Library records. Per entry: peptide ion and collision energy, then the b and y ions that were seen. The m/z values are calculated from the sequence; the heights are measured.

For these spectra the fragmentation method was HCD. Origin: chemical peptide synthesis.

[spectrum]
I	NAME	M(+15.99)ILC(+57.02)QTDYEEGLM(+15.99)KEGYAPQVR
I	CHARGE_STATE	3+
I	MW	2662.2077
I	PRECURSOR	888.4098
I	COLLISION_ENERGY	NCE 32
#mass/charge | intensity | Annotation
175.12 | 4148 | y(1)
261.13 | 10000 | b(2)
374.21 | 8247 | b(3)
499.30 | 7520 | y(4)
570.34 | 4492 | y(5)
733.40 | 2600 | y(6)
790.42 | 6812 | y(7)
811.90 | 1820 | y(14)^2
893.43 | 2773 | y(15)^2
919.46 | 7861 | y(8)
1001.46 | 3584 | y(17)^2
1047.56 | 3943 | y(9)
1145.51 | 3655 | y(19)^2
1202.05 | 3093 | y(20)^2

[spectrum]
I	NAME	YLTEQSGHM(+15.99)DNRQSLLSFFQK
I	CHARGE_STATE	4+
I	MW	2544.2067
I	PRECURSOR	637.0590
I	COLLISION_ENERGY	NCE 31
#mass/charge | intensity | Annotation
147.11 | 4424 | y(1)
275.17 | 1716 | y(2)
277.15 | 4905 | b(2)
378.20 | 714 | b(3)
422.24 | 1826 | y(3)
569.31 | 944 | y(4)
589.63 | 557 | y(14)^3
656.34 | 2200 | y(5)
680.33 | 1641 | y(17)^3
684.38 | 6548 | y(11)^2
723.34 | 1503 | y(18)^3
741.89 | 1036 | y(12)^2
757.03 | 10000 | y(19)^3
757.69 | 8516 | b(19)^3
769.42 | 1324 | y(6)
794.72 | 2006 | y(20)^3
815.41 | 2460 | y(13)^2
882.51 | 329 | y(7)
883.94 | 1445 | y(14)^2
912.45 | 1464 | y(15)^2
916.42 | 594 | b(8)
955.96 | 3003 | y(16)^2
969.54 | 357 | y(8)
988.96 | 813 | b(17)^2
1019.99 | 1589 | y(17)^2

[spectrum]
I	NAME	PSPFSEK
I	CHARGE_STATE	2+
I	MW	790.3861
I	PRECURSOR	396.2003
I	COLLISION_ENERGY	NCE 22
#mass/charge | intensity | Annotation
147.11 | 549 | y(1)
185.09 | 5415 | b(2)
276.16 | 91 | y(2)
304.16 | 2096 | y(5)^2
347.67 | 252 | y(6)^2
363.19 | 405 | y(3)
429.21 | 111 | b(4)
510.26 | 245 | y(4)
516.25 | 78 | b(5)
607.31 | 10000 | y(5)
645.29 | 216 | b(6)
694.34 | 3096 | y(6)

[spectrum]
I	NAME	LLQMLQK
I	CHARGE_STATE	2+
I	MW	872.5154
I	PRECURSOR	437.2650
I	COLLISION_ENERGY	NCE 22
#mass/charge | intensity | Annotation
147.11 | 662 | y(1)
227.18 | 3916 | b(2)
275.17 | 495 | y(2)
324.18 | 711 | y(5)^2
355.23 | 789 | b(3)
380.72 | 801 | y(6)^2
388.26 | 597 | y(3)
486.27 | 259 | b(4)
519.30 | 1985 | y(4)
599.36 | 225 | b(5)
647.35 | 10000 | y(5)
727.42 | 129 | b(6)
760.44 | 2183 | y(6)